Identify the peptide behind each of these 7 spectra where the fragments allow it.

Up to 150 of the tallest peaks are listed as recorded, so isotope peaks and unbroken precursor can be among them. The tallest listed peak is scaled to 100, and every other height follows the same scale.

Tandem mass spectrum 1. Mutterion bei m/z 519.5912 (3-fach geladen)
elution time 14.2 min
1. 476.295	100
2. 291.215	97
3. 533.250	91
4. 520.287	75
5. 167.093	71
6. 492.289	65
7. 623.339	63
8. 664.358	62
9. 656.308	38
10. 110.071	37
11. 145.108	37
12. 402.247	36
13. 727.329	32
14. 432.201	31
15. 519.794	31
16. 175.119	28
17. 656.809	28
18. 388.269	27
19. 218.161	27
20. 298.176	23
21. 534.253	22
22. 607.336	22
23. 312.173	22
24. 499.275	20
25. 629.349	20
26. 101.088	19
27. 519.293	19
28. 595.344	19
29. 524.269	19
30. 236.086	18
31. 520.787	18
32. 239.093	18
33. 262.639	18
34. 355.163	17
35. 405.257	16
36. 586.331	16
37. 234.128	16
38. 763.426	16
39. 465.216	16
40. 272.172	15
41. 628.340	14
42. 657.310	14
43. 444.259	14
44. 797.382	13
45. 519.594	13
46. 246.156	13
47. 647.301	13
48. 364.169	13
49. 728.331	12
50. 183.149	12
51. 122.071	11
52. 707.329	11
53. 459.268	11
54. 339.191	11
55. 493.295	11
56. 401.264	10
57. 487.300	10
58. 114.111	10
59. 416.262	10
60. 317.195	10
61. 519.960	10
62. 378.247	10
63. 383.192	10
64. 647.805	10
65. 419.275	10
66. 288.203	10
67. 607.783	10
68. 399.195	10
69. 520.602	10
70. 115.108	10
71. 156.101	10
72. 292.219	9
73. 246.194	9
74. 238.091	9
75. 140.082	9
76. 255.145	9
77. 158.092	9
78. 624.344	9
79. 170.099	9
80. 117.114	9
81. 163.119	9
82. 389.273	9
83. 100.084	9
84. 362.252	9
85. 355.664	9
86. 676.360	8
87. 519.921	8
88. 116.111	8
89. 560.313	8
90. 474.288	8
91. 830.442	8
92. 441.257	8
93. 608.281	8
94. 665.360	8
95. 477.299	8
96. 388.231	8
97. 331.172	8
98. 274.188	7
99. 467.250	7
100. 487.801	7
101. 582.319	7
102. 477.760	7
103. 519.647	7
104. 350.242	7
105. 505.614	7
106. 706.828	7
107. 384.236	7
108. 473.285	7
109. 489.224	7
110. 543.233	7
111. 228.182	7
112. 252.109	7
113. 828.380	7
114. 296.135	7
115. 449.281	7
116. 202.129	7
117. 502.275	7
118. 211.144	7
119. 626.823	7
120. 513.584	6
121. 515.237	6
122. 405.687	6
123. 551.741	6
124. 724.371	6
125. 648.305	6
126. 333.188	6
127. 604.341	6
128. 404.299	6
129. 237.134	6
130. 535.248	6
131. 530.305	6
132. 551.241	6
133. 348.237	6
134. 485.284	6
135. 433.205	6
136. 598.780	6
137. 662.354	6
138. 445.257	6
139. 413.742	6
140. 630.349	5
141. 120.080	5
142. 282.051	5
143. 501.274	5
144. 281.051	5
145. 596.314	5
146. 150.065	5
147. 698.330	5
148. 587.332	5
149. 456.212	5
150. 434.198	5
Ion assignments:
110.071 Imm-H
114.111 reporter
115.108 reporter
116.111 reporter
117.114 reporter
145.108 whole tag
158.092 y(1)-NH3
175.119 y(1)
218.161 a(1)
246.156 b(1)
255.145 y(2)-NH3
272.172 y(2)
355.163 y(5)-H2O^2
355.664 y(5)-H2O^2 M+1
364.169 y(5)^2
383.192 internal PLGD
405.687 y(6)-H2O^2
432.201 y(3)
433.205 y(3) M+1
456.212 y(7)-H2O^2
465.216 y(7)^2
513.584 precursor-H2O^3
515.237 y(4)-H2O
519.594 precursor^3
533.250 y(4)
534.253 y(4) M+1
551.241 y(9)^2
551.741 y(9)^2 M+1
598.780 y(10)-H2O^2
607.783 y(10)^2
608.281 y(10)^2 M+1
628.340 b(5)
647.301 y(11)-H2O^2
647.805 y(11)-H2O^2 M+1
648.305 y(11)-H2O^2 M+2
656.308 y(11)^2
656.809 y(11)^2 M+1
657.310 y(11)^2 M+2
727.329 y(5)
728.331 y(5) M+1
828.380 y(6)
830.442 b(7)
Possible peptides:
1. (+144.10)-TPLGDTTH(+57.02)TC(+57.02)PR (strong)
PTMs: an iTRAQ 4-plex tag on the N-terminus, carbamidomethylation on H8 and carbamidomethylation on C10 | Matched intensity: 30% | Neutral mass: 1555.752 Da

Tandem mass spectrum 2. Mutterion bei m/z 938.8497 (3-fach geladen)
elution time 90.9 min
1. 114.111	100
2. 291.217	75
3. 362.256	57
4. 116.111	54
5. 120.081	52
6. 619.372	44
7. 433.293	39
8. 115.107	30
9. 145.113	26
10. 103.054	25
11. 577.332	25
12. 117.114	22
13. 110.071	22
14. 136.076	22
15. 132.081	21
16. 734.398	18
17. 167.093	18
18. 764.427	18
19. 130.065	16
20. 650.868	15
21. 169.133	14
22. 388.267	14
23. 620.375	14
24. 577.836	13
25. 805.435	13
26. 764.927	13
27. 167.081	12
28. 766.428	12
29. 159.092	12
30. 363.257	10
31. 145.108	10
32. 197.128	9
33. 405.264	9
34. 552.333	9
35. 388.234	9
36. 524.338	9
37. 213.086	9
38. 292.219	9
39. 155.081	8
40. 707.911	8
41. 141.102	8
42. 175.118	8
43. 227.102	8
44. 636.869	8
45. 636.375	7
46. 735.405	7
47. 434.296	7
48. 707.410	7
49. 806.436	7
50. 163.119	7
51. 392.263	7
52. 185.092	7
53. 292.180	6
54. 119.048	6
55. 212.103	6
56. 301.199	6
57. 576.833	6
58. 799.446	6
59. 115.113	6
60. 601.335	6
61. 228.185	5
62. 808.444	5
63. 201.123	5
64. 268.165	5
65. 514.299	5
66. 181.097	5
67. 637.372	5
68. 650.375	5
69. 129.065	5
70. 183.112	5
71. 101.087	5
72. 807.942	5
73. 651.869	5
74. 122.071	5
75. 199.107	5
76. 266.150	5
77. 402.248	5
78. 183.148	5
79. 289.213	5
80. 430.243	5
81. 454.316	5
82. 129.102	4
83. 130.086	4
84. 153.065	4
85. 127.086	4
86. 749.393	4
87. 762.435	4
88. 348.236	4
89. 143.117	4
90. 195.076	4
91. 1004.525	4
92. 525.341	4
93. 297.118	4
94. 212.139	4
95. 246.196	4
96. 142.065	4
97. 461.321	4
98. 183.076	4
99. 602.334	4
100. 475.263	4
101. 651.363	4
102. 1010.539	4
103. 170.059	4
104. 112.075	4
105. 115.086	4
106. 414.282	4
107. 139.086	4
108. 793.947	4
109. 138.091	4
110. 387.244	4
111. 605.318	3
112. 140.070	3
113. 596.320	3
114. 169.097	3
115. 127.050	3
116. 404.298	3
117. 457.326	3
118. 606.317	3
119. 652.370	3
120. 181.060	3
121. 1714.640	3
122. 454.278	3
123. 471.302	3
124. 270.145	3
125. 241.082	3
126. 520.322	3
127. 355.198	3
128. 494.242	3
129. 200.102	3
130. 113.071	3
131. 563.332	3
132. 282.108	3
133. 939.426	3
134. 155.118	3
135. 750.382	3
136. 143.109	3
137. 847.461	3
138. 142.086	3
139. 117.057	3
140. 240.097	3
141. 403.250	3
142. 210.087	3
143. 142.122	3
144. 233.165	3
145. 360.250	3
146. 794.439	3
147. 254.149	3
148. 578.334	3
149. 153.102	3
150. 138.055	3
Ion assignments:
114.111 reporter
115.107 reporter
115.113 reporter
116.111 reporter
117.114 reporter
120.081 Imm-F
159.092 Imm-W
167.081 internal SP-H2O
169.133 internal PV-CO
185.092 internal SP
197.128 internal PV
200.102 internal AQ
268.165 internal PVA
291.217 y(1)
292.180 b(1)
292.219 y(1) M+1
355.198 internal SPVA
362.256 y(2)
363.257 y(2) M+1
388.234 internal DK(+144.10)
405.264 b(2)
433.293 y(3)
434.296 y(3) M+1
524.338 a(3)
525.341 a(3) M+1
552.333 b(3)
577.332 b(7)^2
577.836 b(7)^2 M+1
578.334 b(7)^2 M+2
602.334 internal VDK(+144.10)N(+0.98)
619.372 y(4)
620.375 y(4) M+1
650.868 b(8)^2
707.410 b(9)^2
707.911 b(9)^2 M+1
734.398 y(5)
735.405 y(5) M+1
749.393 y(13)-NH3^2
764.427 b(10)^2
764.927 b(10)^2 M+1
766.428 b(5)
799.446 b(11)-NH3^2
805.435 y(6)
806.436 y(6) M+1
807.942 b(11)^2
808.444 b(11)^2 M+1
847.461 b(12)-H2O^2
1004.525 y(8)
Possible peptides:
1. (+144.10)-FLFVDK(+144.10)N(+0.98)FINSPVAQADWAAK(+144.10) (strong)
PTMs: an iTRAQ 4-plex tag on the N-terminus, an iTRAQ 4-plex tag on K6, deamidation on N7 and an iTRAQ 4-plex tag on K21 | Matched intensity: 59% | Neutral mass: 2813.527 Da

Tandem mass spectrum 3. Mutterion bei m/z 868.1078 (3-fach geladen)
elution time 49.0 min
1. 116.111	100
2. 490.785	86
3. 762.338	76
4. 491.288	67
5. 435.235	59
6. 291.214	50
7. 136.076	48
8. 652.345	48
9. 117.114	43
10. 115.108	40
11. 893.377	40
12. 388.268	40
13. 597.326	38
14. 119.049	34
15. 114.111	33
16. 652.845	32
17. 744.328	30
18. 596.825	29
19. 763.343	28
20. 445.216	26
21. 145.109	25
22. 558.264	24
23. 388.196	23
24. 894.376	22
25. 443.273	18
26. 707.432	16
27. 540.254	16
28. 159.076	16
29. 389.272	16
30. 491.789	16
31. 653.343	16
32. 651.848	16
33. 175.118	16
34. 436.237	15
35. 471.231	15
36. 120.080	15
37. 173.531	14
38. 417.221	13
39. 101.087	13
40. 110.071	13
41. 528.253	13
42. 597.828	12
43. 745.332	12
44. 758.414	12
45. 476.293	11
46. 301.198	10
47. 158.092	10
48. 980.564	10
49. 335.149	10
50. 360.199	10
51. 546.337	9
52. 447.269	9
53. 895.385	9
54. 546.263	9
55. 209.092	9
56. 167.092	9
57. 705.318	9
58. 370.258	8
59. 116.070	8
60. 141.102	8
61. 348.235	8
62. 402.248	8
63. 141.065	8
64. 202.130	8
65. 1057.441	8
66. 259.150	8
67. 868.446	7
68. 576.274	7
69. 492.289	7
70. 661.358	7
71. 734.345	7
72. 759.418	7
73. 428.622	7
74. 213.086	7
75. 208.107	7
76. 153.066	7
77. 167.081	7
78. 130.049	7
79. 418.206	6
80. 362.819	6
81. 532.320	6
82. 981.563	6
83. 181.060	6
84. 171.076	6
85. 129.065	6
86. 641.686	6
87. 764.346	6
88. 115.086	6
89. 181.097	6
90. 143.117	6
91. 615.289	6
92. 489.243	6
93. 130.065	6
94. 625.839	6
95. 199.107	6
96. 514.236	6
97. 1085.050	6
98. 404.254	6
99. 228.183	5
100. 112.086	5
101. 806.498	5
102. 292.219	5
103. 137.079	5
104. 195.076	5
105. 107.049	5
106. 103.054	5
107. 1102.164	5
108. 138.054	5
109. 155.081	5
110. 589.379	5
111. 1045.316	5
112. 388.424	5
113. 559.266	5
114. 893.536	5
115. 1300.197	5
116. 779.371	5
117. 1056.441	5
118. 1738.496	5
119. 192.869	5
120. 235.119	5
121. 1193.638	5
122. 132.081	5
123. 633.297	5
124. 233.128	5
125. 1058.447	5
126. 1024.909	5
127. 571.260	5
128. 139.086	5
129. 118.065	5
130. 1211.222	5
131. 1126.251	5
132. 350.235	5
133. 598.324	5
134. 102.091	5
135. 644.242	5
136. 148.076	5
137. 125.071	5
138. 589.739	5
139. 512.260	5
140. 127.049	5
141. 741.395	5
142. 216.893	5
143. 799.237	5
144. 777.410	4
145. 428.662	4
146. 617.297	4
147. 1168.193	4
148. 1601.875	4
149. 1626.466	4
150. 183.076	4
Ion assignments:
112.086 Imm-R-NH3
114.111 reporter
115.108 reporter
116.111 reporter
117.114 reporter
136.076 Imm-Y
137.079 Imm-Y M+1
145.109 whole tag
158.092 y(1)-NH3
175.118 y(1)
202.130 b(1)
213.086 internal PD
259.150 b(2)
360.199 a(3)
370.258 internal K(+144.10)P
388.196 b(3)
417.221 y(3)-H2O
418.206 y(3)-NH3
435.235 y(3)
436.237 y(3) M+1
447.269 y(6)^2
471.231 b(4)-H2O
489.243 b(4)
490.785 y(7)^2
491.288 y(7)^2 M+1
491.789 y(7)^2 M+2
492.289 y(7)^2 M+3
546.337 internal SSVK(+144.10)
558.264 b(5)-H2O
559.266 b(5)-H2O M+1
576.274 b(5)
596.825 y(9)^2
597.326 y(9)^2 M+1
597.828 y(9)^2 M+2
598.324 y(9)^2 M+3
651.848 y(10)-H2O^2
652.345 y(10)-NH3^2
652.845 y(10)-NH3^2 M+1
653.343 y(10)-NH3^2 M+2
707.432 y(4)
734.345 a(6)
744.328 b(6)-H2O
745.332 b(6)-H2O M+1
758.414 internal PDSSVK(+144.10)
759.418 internal PDSSVK(+144.10) M+1
762.338 b(6)
763.343 b(6) M+1
764.346 b(6) M+2
806.498 y(5)
893.377 b(7)
893.536 y(6)
894.376 b(7) M+1
895.385 b(7) M+2
980.564 y(7)
981.563 y(7) M+1
1056.441 b(8)
Possible peptides:
1. (+144.10)-GGETSE(+57.02)MYLIQPDSSVK(+144.10)PYR (weak)
2. (+144.10)-GGE(+57.02)TSEMYLIQPDSSVK(+144.10)PYR (very weak)
Neutral mass: 2601.302 Da

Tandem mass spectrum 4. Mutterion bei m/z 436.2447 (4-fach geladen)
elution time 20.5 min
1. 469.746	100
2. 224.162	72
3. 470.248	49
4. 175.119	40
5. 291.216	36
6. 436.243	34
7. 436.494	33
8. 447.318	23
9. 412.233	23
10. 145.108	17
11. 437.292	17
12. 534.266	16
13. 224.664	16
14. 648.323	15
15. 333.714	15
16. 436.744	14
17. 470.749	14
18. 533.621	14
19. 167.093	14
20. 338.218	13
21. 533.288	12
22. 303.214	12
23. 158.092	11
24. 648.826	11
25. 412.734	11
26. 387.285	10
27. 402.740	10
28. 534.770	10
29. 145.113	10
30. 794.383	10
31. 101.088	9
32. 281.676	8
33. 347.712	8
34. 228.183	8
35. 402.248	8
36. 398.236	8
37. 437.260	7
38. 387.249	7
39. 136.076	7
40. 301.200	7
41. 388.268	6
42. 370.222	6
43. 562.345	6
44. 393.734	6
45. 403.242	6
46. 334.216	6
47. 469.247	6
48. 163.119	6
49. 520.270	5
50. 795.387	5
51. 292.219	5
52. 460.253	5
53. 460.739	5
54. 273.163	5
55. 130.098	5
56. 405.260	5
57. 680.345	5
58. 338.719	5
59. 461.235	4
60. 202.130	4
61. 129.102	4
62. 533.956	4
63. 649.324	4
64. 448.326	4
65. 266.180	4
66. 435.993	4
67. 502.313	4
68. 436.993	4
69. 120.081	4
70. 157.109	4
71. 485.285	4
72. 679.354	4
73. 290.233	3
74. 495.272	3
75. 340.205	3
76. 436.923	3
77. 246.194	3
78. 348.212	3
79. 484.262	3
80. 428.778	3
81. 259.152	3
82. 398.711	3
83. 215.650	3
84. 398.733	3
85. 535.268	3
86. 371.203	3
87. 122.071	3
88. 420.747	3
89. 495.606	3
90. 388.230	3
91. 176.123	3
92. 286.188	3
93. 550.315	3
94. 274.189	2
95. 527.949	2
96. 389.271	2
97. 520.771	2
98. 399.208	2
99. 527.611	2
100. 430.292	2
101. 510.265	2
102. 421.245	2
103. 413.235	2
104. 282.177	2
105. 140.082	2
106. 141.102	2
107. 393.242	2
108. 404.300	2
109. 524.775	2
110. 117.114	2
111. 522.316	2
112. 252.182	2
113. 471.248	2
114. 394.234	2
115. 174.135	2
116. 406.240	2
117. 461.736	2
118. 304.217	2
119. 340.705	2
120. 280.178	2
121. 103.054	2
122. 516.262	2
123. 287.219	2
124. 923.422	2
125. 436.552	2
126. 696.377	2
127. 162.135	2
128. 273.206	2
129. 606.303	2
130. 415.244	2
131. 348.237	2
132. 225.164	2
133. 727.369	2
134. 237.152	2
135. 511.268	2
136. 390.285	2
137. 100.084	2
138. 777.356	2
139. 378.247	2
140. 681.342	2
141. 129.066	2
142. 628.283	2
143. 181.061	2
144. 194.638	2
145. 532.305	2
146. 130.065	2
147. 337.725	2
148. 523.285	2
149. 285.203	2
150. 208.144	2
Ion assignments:
117.114 reporter
136.076 Imm-Y
145.108 whole tag
157.109 y(1)-H2O
158.092 y(1)-NH3
175.119 y(1)
176.123 y(1) M+1
215.650 y(2)-NH3^2
224.162 y(2)^2
224.664 y(2)^2 M+1
225.164 y(2)^2 M+2
259.152 b(1)
266.180 b(2)^2
273.163 y(3)-NH3^2
281.676 y(3)^2
282.177 y(3)^2 M+1
338.218 y(4)^2
338.719 y(4)^2 M+1
347.712 b(3)^2
348.212 b(3)^2 M+1
388.230 internal N(+0.98)K(+144.10)
393.734 y(5)-H2O^2
394.234 y(5)-H2O^2 M+1
402.740 y(5)^2
403.242 y(5)^2 M+1
412.233 b(4)^2
412.734 b(4)^2 M+1
413.235 b(4)^2 M+2
430.292 y(2)-NH3
436.243 precursor^4
436.494 precursor^4 M+1
436.744 precursor^4 M+2
436.993 precursor^4 M+3
447.318 y(2)
460.253 y(6)^2
460.739 b(5)-H2O^2
469.746 b(5)^2
470.248 b(5)^2 M+1
470.749 b(5)^2 M+2
471.248 b(5)^2 M+3
495.272 y(9)^3
495.606 y(9)^3 M+1
516.262 y(7)-NH3^2
523.285 b(9)^3
524.775 y(7)^2
534.266 b(6)^2
534.770 b(6)^2 M+1
535.268 b(6)^2 M+2
562.345 y(3)
606.303 y(8)^2
648.323 b(8)^2
648.826 b(8)^2 M+1
649.324 b(8)^2 M+2
Possible peptides:
1. (+144.10)-NK(+144.10)YEDEIN(+0.98)K(+144.10)R (strong)
PTMs: an iTRAQ 4-plex tag on the N-terminus, an iTRAQ 4-plex tag on K2, deamidation on N8 and an iTRAQ 4-plex tag on K9 | Matched intensity: 60% | Neutral mass: 1740.950 Da

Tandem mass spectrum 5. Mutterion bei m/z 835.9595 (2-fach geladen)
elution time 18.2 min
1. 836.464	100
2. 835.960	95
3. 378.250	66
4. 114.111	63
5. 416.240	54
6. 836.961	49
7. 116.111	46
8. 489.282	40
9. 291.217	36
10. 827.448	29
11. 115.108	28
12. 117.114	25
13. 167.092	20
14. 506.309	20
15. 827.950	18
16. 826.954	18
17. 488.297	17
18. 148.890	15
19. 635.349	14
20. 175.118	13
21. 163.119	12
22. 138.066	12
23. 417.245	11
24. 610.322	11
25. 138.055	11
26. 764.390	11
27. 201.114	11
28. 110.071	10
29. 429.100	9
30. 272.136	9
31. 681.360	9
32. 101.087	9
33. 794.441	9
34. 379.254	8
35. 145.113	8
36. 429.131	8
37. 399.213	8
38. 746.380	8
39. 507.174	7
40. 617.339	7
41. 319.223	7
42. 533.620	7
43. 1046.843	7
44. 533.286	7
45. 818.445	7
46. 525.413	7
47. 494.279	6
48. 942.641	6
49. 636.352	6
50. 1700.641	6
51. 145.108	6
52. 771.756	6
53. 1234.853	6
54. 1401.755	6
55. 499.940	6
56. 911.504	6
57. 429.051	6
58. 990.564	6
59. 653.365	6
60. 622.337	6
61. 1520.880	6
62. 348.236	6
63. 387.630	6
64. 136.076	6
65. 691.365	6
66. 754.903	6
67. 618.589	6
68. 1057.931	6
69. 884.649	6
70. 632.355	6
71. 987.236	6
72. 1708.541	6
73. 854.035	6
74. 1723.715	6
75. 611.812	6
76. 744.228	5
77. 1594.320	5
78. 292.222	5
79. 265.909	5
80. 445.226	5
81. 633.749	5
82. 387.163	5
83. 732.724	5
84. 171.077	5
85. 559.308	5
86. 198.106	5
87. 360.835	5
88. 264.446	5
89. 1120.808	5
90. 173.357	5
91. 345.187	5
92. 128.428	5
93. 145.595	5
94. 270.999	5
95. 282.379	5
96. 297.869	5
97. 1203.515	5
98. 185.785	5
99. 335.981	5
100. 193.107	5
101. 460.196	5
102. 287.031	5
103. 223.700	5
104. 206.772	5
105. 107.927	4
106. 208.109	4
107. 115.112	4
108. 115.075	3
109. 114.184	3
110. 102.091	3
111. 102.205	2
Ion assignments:
110.071 Imm-H
114.111 reporter
115.108 reporter
115.112 reporter
116.111 reporter
117.114 reporter
291.217 y(1)
292.222 y(1) M+1
378.250 y(2)
379.254 y(2) M+1
399.213 b(2)-NH3
416.240 b(2)
417.245 b(2) M+1
488.297 y(3)-H2O
489.282 y(3)-NH3
506.309 y(3)
610.322 b(3)
617.339 y(4)-H2O
635.349 y(4)
636.352 y(4) M+1
653.365 a(4)
681.360 b(4)
746.380 y(5)-H2O
764.390 y(5)
794.441 b(5)
826.954 precursor-H2O^2
827.448 precursor-NH3^2
827.950 precursor-NH3^2 M+1
835.960 precursor^2
836.464 precursor^2 M+1
836.961 precursor^2 M+2
990.564 y(7)
Possible peptides:
1. (+144.10)-RDH(+57.02)ALLEEQSK(+144.10) (moderate)
Neutral mass: 1669.904 Da

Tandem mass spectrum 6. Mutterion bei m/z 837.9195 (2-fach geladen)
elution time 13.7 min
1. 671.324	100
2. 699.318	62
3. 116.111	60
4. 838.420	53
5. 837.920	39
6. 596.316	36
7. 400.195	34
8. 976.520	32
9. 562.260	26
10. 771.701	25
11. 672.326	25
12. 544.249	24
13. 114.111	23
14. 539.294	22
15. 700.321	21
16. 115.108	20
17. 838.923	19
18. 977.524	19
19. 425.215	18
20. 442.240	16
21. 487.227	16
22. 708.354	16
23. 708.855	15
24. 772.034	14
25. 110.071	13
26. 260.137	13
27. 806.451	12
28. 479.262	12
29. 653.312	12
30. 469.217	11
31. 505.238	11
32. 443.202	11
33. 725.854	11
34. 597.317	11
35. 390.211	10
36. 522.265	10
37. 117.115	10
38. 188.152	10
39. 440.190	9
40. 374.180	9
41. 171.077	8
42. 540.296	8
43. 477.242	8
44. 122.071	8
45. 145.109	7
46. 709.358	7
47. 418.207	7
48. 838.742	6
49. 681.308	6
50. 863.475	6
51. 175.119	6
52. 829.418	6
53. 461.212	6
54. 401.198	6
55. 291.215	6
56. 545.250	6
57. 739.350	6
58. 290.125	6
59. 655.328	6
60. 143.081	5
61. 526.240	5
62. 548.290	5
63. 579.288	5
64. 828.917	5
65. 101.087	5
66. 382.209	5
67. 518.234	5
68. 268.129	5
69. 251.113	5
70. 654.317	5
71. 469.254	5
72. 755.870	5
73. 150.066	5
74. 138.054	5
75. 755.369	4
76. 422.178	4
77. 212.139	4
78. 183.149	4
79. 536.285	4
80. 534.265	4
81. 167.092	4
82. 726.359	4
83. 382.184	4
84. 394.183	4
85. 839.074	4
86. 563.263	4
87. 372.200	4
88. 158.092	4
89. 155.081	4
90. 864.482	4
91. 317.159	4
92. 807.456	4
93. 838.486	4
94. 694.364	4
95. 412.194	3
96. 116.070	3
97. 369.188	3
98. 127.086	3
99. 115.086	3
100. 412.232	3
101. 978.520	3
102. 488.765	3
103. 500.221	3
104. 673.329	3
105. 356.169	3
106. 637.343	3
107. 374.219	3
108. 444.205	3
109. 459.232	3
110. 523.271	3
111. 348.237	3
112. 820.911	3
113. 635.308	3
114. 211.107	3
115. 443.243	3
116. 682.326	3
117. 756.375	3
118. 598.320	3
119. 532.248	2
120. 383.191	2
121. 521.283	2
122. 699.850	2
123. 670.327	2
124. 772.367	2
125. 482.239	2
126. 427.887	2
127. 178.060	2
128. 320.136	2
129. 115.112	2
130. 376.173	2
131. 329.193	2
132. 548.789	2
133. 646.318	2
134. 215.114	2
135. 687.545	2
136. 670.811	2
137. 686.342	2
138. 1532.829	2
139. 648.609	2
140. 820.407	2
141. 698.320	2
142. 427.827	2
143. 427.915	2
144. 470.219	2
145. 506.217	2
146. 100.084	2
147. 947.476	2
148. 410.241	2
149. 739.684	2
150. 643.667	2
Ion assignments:
110.071 Imm-H
114.111 reporter
115.108 reporter
115.112 reporter
116.111 reporter
117.115 reporter
127.086 internal GP-CO
143.081 internal P(+15.99)G-CO
145.109 whole tag
155.081 internal GP
158.092 y(1)-NH3
171.077 internal P(+15.99)G
175.119 y(1)
211.107 internal PP(+15.99)
251.113 internal HP(+15.99)
260.137 b(1)
268.129 internal P(+15.99)GP
317.159 b(2)
329.193 y(3)
390.211 a(3)
400.195 b(3)-H2O
401.198 b(3)-H2O M+1
418.207 b(3)
425.215 y(4)-NH3
442.240 y(4)
443.243 y(4) M+1
477.242 a(4)
487.227 b(4)-H2O
488.765 y(10)^2
505.238 b(4)
522.265 y(5)-NH3
523.271 y(5)-NH3 M+1
534.265 a(5)
539.294 y(5)
540.296 y(5) M+1
544.249 b(5)-H2O
545.250 b(5)-H2O M+1
562.260 b(5)
563.263 b(5) M+1
579.288 y(6)-NH3
596.316 y(6)
597.317 y(6) M+1
598.320 y(6) M+2
671.324 a(6)
672.326 a(6) M+1
673.329 a(6) M+2
681.308 b(6)-H2O
699.318 b(6)
700.321 b(6) M+1
708.354 y(15)^2
708.855 y(15)^2 M+1
709.358 y(15)^2 M+2
806.451 y(8)
807.456 y(8) M+1
828.917 precursor-H2O^2
829.418 precursor-H2O^2 M+1
837.920 precursor^2
838.420 precursor^2 M+1
838.923 precursor^2 M+2
863.475 y(9)
864.482 y(9) M+1
976.520 y(10)
977.524 y(10) M+1
978.520 y(10) M+2
Possible peptides:
1. (+144.10)-DGTSGHP(+15.99)GPIGPP(+15.99)GPR (moderate)
Neutral mass: 1673.824 Da

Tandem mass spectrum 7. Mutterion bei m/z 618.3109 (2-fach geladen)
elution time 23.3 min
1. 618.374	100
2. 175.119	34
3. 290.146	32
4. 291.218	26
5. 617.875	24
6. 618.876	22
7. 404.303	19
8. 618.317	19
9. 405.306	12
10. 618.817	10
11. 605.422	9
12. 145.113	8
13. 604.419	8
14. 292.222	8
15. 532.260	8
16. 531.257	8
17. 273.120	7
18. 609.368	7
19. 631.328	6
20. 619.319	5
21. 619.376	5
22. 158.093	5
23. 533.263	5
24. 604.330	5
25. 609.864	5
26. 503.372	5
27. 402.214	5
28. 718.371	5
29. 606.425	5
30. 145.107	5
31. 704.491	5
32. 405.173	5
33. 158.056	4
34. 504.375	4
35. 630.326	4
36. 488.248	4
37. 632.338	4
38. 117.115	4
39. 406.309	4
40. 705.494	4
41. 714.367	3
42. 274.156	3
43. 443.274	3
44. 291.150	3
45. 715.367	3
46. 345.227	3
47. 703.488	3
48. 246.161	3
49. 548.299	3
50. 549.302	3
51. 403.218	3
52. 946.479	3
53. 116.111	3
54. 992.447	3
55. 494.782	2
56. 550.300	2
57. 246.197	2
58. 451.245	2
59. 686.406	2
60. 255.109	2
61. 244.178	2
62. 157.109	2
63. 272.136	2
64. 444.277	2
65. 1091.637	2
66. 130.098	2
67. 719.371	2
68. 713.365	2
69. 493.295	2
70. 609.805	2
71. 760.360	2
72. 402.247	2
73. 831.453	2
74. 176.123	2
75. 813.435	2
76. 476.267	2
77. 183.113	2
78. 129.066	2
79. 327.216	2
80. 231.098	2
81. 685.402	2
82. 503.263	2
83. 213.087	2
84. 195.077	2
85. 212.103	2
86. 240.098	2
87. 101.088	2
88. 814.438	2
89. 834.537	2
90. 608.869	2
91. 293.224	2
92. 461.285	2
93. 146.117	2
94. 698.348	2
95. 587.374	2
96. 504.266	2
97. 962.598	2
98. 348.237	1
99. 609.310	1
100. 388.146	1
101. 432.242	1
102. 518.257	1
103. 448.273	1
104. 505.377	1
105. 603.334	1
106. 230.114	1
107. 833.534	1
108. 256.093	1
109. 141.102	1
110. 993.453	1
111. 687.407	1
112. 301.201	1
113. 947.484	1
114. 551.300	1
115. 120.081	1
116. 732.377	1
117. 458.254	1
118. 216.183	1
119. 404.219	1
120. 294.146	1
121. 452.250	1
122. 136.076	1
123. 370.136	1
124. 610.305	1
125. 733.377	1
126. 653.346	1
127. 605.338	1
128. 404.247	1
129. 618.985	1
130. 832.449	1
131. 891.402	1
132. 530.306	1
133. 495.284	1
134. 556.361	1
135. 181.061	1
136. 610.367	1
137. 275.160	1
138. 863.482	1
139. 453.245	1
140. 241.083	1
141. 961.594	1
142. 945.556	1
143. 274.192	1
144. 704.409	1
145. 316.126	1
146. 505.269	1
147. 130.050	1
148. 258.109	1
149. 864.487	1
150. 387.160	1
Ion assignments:
116.111 reporter
117.115 reporter
157.109 y(1)-H2O
158.093 y(1)-NH3
175.119 y(1)
176.123 y(1) M+1
216.183 a(1)
244.178 b(1)
272.136 y(2)-H2O
273.120 y(2)-NH3
290.146 y(2)
291.150 y(2) M+1
327.216 b(2)-H2O
345.227 b(2)
387.160 y(3)-H2O
388.146 y(3)-NH3
405.173 y(3)
448.273 a(3)
458.254 b(3)-H2O
476.267 b(3)
518.257 y(4)
604.330 b(4)
605.338 b(4) M+1
609.310 precursor-H2O^2
609.805 precursor-NH3^2
610.305 precursor-NH3^2 M+1
618.317 precursor^2
618.817 precursor^2 M+1
619.319 precursor^2 M+2
718.371 b(5)
719.371 b(5) M+1
760.360 y(6)
813.435 b(6)-H2O
814.438 b(6)-H2O M+1
831.453 b(6)
832.449 b(6) M+1
891.402 y(7)
946.479 b(7)
947.484 b(7) M+1
992.447 y(8)
993.453 y(8) M+1
Possible peptides:
1. (+144.10)-VTMQNLN(+0.98)DR (very strong)
PTMs: an iTRAQ 4-plex tag on the N-terminus and deamidation on N7 | Matched intensity: 29% | Neutral mass: 1234.607 Da

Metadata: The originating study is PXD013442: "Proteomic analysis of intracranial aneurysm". The sample was prepared from Homo sapiens. Sample conditions: material: brain vessel tissue; groups in itraq mix: control and three intracranial aneurysm subgroups (pooled). The digesting enzyme was trypsin. The peptide ions were fragmented by HCD; the mass spectrometer was LTQ Orbitrap.